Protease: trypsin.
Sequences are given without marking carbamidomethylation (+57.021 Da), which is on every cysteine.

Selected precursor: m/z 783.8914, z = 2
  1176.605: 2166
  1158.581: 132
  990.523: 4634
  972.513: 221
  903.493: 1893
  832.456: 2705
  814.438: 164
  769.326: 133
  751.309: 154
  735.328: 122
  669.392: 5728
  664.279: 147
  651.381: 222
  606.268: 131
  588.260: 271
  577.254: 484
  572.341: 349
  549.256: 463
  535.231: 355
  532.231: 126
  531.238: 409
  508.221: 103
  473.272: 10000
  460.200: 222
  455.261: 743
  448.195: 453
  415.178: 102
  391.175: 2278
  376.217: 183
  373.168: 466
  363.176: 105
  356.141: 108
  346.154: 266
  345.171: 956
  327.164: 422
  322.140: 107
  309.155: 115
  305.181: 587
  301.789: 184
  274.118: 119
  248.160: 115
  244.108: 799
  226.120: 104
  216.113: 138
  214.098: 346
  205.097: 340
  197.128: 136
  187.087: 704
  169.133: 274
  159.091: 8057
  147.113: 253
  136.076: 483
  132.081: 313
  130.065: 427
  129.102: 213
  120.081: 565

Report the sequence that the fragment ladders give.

Precursor (2+) at m/z 783.8914: neutral mass 1565.768 Da.

The y series goes from the C-terminus, and its starting value is water plus a proton (19.018):
y1 147.113: +128.095 = K
y2 248.160: +101.047 = T
y3 305.181: +57.021 = G
y4 376.217: +71.036 = A
y5 473.272: +97.055 = P
y6 572.341: +99.069 = V
y7 669.392: +97.051 = P
y8 832.456: +163.064 = Y
y9 903.493: +71.037 = A
y10 990.523: +87.030 = S
y11 1176.605: +186.082 = W
From the final y ion to the whole peptide (MH+): 390.17 = an unassigned stretch

The b ladder begins at 1.007 (a proton) and is read from the N-terminus:
b2 205.097: +204.090 = a gap that may be F + G (this step gives no order)
b3 391.175: +186.078 = W
b4 577.254: +186.079 = W
b6 735.328: +158.074 = a gap that may be A + S, or G + T (this step gives no order)

The steps fix [204.090]WWSAYPVPAGTK, where a mass stands for residues that they leave open.

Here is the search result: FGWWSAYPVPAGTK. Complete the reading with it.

- FG: calculated 204.090, observed 204.090
The peptide's calculated mass is 1565.767 Da.

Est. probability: 99%
Peak assignments: [(147.11, "y1"), (248.16, "y2"), (305.18, "y3"), (376.22, "y4"), (473.27, "y5"), (572.34, "y6"), (669.39, "y7"), (832.46, "y8"), (903.49, "y9"), (990.52, "y10"), (1176.61, "y11"), (205.10, "b2"), (391.18, "b3"), (577.25, "b4"), (735.33, "b6"), (129.10, "y1-H2O"), (455.26, "y5-H2O"), (651.38, "y7-H2O"), (814.44, "y8-H2O"), (972.51, "y10-H2O"), (1158.58, "y11-H2O"), (187.09, "b2-H2O"), (373.17, "b3-H2O"), (549.26, "a4"), (169.13, "int PV-CO"), (197.13, "int PV"), (216.11, "int GW-CO"), (226.12, "int PAG"), (244.11, "int GW"), (274.12, "int WS"), (322.14, "int SAY"), (327.16, "int PAGT"), (460.20, "int WWS"), (508.22, "int WSAY"), (531.24, "int WWSA"), (120.08, "F immonium"), (136.08, "Y immonium"), (159.09, "W immonium")]